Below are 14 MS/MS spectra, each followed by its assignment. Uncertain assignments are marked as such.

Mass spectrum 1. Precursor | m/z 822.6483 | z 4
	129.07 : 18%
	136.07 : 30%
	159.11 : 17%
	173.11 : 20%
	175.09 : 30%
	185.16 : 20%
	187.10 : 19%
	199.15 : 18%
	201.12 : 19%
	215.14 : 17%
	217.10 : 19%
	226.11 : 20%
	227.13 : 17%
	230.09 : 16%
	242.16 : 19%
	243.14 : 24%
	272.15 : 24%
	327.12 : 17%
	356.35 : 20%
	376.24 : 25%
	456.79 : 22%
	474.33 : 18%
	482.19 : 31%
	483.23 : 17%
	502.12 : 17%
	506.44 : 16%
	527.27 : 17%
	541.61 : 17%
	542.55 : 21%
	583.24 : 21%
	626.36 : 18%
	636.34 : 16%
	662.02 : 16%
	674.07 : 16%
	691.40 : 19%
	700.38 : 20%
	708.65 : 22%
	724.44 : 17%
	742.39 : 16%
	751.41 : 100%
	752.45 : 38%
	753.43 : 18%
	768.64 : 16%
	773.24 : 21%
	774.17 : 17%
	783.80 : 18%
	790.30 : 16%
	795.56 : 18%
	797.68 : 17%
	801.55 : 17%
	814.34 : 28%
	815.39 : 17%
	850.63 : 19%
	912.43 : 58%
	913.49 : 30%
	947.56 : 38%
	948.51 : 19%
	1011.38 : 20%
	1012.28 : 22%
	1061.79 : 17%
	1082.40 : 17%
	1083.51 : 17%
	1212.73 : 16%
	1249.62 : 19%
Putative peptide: unidentified

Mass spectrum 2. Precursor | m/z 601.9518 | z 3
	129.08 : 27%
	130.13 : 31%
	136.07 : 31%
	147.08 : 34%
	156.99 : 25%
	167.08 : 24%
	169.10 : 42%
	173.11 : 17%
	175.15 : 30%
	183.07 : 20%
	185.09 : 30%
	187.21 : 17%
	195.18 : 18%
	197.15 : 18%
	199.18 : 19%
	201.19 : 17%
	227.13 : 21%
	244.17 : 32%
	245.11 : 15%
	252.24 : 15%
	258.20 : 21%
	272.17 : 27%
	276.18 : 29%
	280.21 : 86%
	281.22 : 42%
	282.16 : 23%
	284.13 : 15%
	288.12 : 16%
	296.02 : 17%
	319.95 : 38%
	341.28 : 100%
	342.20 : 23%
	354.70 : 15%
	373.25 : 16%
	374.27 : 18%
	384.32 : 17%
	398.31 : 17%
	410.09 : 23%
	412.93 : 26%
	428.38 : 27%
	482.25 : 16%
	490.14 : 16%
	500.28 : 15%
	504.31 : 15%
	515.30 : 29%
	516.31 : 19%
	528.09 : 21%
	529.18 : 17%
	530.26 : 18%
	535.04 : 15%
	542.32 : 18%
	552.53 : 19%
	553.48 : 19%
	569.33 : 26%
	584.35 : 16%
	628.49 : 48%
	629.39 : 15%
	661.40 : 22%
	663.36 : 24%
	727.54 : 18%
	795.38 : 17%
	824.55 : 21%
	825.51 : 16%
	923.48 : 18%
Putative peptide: SPSDLS(ph)PESPVLSSPPK [low, 60%] or SPSDLSPES(ph)PVLSSPPK [very low, 30%] or S(ph)PSDLSPESPVLSSPPK [very low, 5%]
These differ only in where the modification sits.
From protein: Stathmin-3 (Stmn3, O70166)
Position in protein: 60-76
Organism: Mus musculus
Fragment annotation, taking the likeliest candidate:
147.08  y1
244.17  y2
341.28  y3
428.38  y4
515.30  y5
258.20  y5(2+)
628.49  y6
727.54  y7
824.55  y8
412.93  y8(2+)
185.09  b2
272.17  b3
500.28  b5
129.08  y1-H2O
130.13  y1-NH3
227.13  y2-NH3
167.08  b2-H2O
795.38  b8-H3PO4
398.31  b8-H3PO4(2+)
530.26  b10-H2O(2+)
629.39  y6 13C

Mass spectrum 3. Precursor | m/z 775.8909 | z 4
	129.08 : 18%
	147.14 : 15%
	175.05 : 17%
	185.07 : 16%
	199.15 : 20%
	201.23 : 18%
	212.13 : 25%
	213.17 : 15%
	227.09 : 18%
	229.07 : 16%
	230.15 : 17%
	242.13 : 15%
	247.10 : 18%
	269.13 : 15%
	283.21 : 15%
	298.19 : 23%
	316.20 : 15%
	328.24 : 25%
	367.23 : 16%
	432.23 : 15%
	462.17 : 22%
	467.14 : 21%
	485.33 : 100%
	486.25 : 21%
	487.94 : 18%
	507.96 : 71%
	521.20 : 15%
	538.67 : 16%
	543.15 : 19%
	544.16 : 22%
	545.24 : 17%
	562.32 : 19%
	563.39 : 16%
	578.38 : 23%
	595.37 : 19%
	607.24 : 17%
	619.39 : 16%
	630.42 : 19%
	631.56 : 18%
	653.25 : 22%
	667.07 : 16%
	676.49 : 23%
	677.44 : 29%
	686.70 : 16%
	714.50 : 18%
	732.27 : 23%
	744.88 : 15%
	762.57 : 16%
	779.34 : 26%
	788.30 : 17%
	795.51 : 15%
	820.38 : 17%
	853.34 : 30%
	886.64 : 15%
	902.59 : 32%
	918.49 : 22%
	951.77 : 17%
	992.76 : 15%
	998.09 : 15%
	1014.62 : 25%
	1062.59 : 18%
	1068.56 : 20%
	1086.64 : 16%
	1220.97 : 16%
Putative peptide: unassigned

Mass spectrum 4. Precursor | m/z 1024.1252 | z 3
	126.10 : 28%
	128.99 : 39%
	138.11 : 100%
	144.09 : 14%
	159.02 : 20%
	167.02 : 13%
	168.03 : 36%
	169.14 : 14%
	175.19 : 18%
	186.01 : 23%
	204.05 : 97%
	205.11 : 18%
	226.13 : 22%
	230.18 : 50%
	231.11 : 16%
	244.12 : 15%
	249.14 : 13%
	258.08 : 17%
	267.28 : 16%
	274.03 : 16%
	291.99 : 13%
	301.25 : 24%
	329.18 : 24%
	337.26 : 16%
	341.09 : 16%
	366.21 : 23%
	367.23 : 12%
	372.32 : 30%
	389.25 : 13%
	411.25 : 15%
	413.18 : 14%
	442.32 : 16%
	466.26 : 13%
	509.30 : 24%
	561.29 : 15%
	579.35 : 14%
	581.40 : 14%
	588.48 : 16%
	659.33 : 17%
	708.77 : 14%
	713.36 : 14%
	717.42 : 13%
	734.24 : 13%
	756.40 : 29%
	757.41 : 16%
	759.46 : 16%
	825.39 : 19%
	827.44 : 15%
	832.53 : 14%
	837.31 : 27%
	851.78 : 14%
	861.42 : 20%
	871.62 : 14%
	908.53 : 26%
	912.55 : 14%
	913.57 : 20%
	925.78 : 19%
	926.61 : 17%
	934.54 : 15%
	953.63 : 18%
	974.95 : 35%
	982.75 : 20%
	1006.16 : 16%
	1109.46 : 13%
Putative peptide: SAAVLEEHAQEDTAQETHLSS(ph)PAESPQK [high, 85%] or SAAVLEEHAQEDTAQETHLS(ph)SPAESPQK [very low, 10%]
These differ only in where the modification sits.
Mods: phosphorylation on S21
Monoisotopic mass: 3069.3564 Da
Bonds covered: 12 of 27
From protein: Ankyrin repeat and sterile alpha motif domain-containing protein 1B (Anks1b, Q8BIZ1)
Position in protein: 291-318
Organism: Mus musculus
Fragment annotation, taking the likeliest candidate:
138.11  y2(2+)
372.32  y3
588.48  y5
659.33  y6
756.40  y7
953.63  y17(2+)
159.02  b2
230.18  b3
329.18  b4
442.32  b5
837.31  b8
908.53  b9
128.99  y1-H2O
825.39  y8-H3PO4
912.55  y9-H3PO4
757.41  y7 13C

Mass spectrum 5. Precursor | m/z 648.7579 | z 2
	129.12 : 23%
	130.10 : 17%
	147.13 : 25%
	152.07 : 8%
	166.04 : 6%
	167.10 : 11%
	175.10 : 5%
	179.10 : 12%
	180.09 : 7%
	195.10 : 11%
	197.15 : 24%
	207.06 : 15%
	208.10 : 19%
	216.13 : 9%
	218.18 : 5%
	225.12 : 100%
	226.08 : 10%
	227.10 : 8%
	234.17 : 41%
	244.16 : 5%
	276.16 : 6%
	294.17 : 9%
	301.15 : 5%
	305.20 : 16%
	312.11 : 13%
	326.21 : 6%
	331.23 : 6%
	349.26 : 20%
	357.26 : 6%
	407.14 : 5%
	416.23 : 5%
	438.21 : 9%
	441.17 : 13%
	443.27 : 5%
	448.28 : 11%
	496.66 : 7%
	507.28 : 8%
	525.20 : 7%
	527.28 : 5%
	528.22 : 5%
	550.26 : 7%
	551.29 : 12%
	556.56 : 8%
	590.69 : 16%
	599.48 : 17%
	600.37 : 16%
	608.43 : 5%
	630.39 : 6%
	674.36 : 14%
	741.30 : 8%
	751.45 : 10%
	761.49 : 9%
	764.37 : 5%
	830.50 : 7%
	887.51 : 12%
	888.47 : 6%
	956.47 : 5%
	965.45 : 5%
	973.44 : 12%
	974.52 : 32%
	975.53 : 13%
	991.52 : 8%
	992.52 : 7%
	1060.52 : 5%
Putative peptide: SHSGSS(ph)PEVDSK [low, 55%] or SHSGS(ph)SPEVDSK [low, 40%]
These differ only in where the modification sits.
From protein: Serine/arginine repetitive matrix protein 2 (Srrm2, Q8BTI8)
Position in protein: 1533-1544
Organism: Mus musculus
Fragment annotation, taking the likeliest candidate:
147.13  y1
234.17  y2
349.26  y3
448.28  y4
674.36  y6
225.12  b2
312.11  b3
129.12  y1-H2O
216.13  y2-H2O
331.23  y3-H2O
830.50  y8-H3PO4
887.51  y9-H3PO4
974.52  y10-H3PO4
207.06  b2-H2O
208.10  b2-NH3
294.17  b3-H2O
438.21  b5-H2O
525.20  b6-H3PO4
751.45  b8-H3PO4
965.45  b10-H3PO4
197.15  a2
888.47  y9-H3PO4 13C
975.53  y10-H3PO4 13C

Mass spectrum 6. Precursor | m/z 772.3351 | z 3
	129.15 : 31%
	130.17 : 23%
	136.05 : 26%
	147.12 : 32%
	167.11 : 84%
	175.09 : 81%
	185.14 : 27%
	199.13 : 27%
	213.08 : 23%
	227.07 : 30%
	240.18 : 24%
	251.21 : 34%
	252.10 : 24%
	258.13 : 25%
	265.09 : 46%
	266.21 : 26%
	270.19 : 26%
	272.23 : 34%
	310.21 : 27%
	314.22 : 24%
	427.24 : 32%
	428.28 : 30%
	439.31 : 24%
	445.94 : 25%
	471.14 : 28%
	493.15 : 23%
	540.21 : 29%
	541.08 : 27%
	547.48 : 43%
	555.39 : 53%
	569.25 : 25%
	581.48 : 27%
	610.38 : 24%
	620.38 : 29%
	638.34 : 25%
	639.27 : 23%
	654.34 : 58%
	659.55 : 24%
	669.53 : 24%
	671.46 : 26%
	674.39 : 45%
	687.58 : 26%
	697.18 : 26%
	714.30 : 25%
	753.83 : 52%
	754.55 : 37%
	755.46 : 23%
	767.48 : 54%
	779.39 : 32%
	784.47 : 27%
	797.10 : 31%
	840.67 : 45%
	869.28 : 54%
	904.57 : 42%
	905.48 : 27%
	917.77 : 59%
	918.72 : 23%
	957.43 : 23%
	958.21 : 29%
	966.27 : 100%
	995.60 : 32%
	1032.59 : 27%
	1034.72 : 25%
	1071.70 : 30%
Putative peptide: not identified

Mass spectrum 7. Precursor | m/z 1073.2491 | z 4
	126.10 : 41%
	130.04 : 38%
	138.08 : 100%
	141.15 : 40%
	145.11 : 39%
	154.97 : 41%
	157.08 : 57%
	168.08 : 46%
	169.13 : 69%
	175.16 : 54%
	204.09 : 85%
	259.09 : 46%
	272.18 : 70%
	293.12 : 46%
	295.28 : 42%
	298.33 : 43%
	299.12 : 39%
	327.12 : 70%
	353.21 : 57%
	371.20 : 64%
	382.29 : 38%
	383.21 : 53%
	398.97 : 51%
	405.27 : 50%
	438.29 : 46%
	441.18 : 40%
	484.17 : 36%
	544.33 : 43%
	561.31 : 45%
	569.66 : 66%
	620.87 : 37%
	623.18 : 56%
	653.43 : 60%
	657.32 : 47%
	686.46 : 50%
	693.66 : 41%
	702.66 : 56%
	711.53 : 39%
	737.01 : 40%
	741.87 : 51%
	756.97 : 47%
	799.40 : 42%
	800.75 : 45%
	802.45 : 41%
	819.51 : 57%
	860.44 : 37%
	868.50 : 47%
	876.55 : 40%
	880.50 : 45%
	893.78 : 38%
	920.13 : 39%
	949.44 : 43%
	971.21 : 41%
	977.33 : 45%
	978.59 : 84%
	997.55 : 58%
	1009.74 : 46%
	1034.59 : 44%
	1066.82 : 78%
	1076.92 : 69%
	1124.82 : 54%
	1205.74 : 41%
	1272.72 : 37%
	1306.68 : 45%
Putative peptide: unidentified

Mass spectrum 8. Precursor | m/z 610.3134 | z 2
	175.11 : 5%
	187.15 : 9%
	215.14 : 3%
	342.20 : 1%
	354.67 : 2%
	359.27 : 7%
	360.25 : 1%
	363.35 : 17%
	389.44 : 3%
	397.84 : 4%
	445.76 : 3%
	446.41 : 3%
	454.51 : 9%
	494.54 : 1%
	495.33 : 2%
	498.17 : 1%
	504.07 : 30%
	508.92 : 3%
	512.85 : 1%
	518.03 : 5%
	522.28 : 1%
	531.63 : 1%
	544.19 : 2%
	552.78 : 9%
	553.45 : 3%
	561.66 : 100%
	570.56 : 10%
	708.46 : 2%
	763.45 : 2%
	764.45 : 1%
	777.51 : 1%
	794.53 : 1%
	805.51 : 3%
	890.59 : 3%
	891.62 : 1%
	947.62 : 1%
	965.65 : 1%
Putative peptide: DVLS(ph)PLRPSR [very high, 99%]
Mods: phosphorylation on S4
Monoisotopic mass: 1218.6122 Da
Bonds covered: 5 of 9
From protein: Kinesin-like protein KIF1A (Kif1a, P33173)
Position in protein: 1090-1099
Organism: Mus musculus
Fragment annotation:
175.11  y1
359.27  y3
363.35  y6(2+)
552.78  y9(2+)
215.14  b2
708.46  y6-NH3
794.53  y7-H3PO4
397.84  y7-H3PO4(2+)
454.51  y8-H3PO4(2+)
504.07  y9-H3PO4(2+)
763.45  b7-H3PO4
947.62  b9-H3PO4
187.15  a2
561.66  parent-H3PO4(2+)
360.25  y3 13C
764.45  b7-H3PO4 13C

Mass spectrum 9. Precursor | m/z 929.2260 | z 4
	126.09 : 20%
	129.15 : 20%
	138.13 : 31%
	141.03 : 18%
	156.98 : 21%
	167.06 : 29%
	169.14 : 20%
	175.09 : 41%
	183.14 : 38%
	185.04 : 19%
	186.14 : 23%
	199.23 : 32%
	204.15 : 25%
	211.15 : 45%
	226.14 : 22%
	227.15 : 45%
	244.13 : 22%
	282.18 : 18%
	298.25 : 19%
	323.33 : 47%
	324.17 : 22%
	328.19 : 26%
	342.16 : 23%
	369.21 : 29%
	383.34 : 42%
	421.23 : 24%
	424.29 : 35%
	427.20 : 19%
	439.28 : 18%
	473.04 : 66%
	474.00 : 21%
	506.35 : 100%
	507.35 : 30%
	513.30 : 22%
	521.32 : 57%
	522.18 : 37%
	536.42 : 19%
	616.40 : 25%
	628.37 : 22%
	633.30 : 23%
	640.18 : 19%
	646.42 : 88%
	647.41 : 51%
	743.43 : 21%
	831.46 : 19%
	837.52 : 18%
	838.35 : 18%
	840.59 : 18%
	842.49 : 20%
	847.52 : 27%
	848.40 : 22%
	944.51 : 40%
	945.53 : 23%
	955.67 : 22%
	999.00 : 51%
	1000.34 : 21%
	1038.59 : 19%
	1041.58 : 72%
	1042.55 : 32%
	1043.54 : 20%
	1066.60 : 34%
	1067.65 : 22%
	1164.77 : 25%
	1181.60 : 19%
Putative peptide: no reliable match

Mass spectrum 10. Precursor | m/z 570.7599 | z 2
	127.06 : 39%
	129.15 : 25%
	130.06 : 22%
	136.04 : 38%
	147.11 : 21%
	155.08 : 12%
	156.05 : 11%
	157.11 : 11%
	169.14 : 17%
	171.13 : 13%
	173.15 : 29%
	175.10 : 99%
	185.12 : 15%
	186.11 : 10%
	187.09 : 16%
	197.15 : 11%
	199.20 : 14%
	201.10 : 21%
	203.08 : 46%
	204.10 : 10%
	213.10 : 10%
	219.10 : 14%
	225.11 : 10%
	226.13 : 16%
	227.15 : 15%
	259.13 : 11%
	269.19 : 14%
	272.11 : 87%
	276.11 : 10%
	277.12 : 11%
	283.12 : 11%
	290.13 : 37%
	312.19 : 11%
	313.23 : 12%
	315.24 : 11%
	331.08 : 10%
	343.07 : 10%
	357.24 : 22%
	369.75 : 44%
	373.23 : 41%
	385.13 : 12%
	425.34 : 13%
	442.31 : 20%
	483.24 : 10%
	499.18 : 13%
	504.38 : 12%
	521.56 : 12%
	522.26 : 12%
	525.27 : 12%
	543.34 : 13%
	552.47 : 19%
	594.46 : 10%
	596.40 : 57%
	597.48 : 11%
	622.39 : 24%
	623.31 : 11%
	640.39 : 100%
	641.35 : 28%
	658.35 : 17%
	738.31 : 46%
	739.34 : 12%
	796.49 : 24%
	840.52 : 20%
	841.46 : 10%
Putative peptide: AMSIPTS(ph)PTR [high, 95%]
Mods: phosphorylation on S7
Monoisotopic mass: 1139.5046 Da
Bonds covered: 5 of 9
Fragment annotation:
276.11  y2
373.23  y3
738.31  y6
369.75  y6(2+)
203.08  b2
290.13  b3
259.13  y2-NH3
442.31  y4-H3PO4
543.34  y5-H3PO4
640.39  y6-H3PO4
840.52  y8-H3PO4
185.12  b2-H2O
385.13  b4-H2O
175.10  y1 or a2
272.11  b3-H2O or y5-H3PO4(2+)
739.34  y6 13C
841.46  y8-H3PO4 13C

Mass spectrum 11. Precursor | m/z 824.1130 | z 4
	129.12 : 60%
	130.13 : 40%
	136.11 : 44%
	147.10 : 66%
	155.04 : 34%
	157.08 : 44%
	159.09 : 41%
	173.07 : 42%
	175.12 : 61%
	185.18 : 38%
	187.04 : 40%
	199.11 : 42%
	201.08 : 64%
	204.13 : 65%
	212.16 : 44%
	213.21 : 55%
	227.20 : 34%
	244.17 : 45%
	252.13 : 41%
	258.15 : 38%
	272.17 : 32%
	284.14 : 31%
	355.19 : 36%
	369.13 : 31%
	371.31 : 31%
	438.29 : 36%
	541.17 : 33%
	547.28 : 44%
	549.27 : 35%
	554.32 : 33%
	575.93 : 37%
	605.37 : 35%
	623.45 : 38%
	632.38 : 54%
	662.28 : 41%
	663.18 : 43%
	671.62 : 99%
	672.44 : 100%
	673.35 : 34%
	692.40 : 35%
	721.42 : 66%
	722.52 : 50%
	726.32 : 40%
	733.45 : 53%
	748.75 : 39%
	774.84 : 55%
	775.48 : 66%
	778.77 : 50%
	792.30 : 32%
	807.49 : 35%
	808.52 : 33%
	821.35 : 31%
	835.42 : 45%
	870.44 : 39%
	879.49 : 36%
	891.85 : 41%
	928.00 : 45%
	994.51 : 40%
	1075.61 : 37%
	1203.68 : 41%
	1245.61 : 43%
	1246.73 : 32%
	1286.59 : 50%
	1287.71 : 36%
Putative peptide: none found

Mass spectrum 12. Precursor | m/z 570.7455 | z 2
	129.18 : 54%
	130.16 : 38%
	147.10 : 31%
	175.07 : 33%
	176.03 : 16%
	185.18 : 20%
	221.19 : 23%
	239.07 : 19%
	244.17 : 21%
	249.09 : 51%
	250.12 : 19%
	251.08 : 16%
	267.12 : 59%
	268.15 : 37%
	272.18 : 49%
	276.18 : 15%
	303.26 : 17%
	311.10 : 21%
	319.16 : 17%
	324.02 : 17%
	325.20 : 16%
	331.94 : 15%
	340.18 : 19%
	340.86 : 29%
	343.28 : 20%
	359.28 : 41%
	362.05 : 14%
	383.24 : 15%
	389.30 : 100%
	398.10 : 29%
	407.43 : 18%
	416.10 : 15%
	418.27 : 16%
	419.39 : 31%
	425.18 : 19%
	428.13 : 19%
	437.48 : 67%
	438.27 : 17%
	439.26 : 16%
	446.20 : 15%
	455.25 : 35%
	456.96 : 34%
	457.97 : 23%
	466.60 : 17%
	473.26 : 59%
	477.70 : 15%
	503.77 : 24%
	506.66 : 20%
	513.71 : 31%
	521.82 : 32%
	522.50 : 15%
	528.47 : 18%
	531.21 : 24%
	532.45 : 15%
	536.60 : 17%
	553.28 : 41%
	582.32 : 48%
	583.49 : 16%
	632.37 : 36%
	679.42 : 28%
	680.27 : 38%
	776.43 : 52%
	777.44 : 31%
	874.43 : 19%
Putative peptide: EHPPPGS(ph)PSR [high, 90%] or EHPPPGSPS(ph)R [very low, 5%]
These differ only in where the modification sits.
Mods: phosphorylation on S7
Monoisotopic mass: 1139.4761 Da
Bonds covered: 5 of 9
From protein: Bromodomain-containing protein 9 (Brd9, Q3UQU0)
Position in protein: 559-568
Organism: Mus musculus
Fragment annotation, taking the likeliest candidate:
175.07  y1
359.28  y3
680.27  y6
389.30  y7(2+)
874.43  y8
267.12  b2
244.17  y2-H2O
428.13  y4-H3PO4
582.32  y6-H3PO4
679.42  y7-H3PO4
776.43  y8-H3PO4
249.09  b2-H2O
239.07  a2
521.82  parent-H3PO4(2+)
583.49  y6-H3PO4 13C

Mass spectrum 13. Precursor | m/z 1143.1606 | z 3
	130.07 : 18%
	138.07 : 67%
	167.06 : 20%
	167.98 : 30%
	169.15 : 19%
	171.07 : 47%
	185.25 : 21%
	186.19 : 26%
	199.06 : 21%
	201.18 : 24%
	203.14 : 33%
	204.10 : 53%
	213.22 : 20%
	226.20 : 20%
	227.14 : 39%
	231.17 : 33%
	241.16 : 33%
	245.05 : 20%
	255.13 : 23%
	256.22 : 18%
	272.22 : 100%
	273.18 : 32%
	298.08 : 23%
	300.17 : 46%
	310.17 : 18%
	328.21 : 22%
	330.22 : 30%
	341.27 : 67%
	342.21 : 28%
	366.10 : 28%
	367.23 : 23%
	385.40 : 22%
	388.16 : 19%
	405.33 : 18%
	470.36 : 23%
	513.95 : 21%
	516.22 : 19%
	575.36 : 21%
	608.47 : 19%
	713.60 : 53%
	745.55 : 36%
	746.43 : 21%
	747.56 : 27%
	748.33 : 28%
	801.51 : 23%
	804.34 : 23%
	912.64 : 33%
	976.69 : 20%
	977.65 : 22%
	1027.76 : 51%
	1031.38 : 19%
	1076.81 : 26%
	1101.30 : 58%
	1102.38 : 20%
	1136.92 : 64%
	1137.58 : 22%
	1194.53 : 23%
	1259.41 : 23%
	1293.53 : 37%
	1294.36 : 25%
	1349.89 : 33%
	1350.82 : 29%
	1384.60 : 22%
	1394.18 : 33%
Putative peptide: S(ph)TEESLSEDAFTESELS(ph)PIREELLSSEPR [low, 55%] or ST(ph)EESLSEDAFTESELS(ph)PIREELLSSEPR [very low, 30%] or STEES(ph)LSEDAFTESELS(ph)PIREELLSSEPR [very low, 10%]
These differ only in where the modification sits.
From protein: Oxidation resistance protein 1 (Oxr1, Q4KMM3)
Position in protein: 330-358
Organism: Mus musculus
Fragment annotation, taking the likeliest candidate:
272.22  y2
201.18  y3(2+)
575.36  y5
801.51  y7
608.47  y10(2+)
713.60  y12(2+)
1076.81  y18(2+)
255.13  y2-NH3
804.34  y14-H3PO4(2+)
912.64  y16-H3PO4(2+)
1027.76  y18-H3PO4(2+)
171.07  b2-H3PO4
300.17  b3-H3PO4
516.22  b5-H3PO4
1031.38  b10-H3PO4
748.33  b14-H3PO4(2+)
241.16  a2
1101.30  y19-H3PO4(2+) or a10

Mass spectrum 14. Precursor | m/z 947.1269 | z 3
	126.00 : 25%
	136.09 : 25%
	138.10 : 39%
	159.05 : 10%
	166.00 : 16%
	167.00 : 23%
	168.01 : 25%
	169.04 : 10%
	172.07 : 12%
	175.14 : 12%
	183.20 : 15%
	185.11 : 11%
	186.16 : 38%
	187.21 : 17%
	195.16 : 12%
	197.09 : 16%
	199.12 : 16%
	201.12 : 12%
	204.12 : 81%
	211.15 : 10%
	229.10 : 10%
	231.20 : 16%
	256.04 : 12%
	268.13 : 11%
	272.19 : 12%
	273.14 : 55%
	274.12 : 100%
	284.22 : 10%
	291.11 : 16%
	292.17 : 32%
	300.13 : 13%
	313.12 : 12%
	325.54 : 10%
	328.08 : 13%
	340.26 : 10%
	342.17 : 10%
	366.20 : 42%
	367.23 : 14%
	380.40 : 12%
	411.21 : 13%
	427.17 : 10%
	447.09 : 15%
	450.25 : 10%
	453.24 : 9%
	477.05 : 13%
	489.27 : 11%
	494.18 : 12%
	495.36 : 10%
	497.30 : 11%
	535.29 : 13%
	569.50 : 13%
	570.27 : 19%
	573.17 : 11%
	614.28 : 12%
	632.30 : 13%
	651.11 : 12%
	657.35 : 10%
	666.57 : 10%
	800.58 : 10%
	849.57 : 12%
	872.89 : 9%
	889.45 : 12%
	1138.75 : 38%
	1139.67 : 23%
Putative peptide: unassigned

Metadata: The material is from Mus musculus. Data were collected on Orbitrap Fusion Lumos. Fragment tolerance: 0.5 m/z.